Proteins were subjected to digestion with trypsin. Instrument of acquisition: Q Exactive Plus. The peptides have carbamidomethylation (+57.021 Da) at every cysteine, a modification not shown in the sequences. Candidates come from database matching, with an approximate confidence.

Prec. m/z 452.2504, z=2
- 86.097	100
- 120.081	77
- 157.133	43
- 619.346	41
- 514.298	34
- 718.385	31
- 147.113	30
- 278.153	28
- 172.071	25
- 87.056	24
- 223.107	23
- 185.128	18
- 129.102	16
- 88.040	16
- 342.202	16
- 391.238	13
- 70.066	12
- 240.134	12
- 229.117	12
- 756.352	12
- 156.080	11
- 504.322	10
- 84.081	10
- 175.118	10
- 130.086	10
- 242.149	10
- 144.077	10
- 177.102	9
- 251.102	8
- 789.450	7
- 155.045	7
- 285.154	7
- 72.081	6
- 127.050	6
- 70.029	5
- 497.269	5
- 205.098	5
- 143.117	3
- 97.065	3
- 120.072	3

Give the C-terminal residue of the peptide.
The residue is lysine (K).

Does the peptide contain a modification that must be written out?
Nope.

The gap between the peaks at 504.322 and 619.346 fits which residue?
A difference of 115.024 is observed; it matches aspartate (D), residue mass 115.027.

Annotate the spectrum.
- 84.081: K-17 immonium
- 86.097: L/I immonium
- 87.056: a1
- 88.040: D immonium
- 129.102: y1-18
- 130.086: y1-17
- 144.077: a2
- 147.113: y1
- 155.045: b2-17
- 172.071: b2
- 229.117: int. ID
- 278.153: y2
- 285.154: b3
- 342.202: int. IDL
- 391.238: y3
- 504.322: y4
- 619.346: y5
- 789.450: y7

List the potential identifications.
NGIDLLMK
Certainty: firm, 99%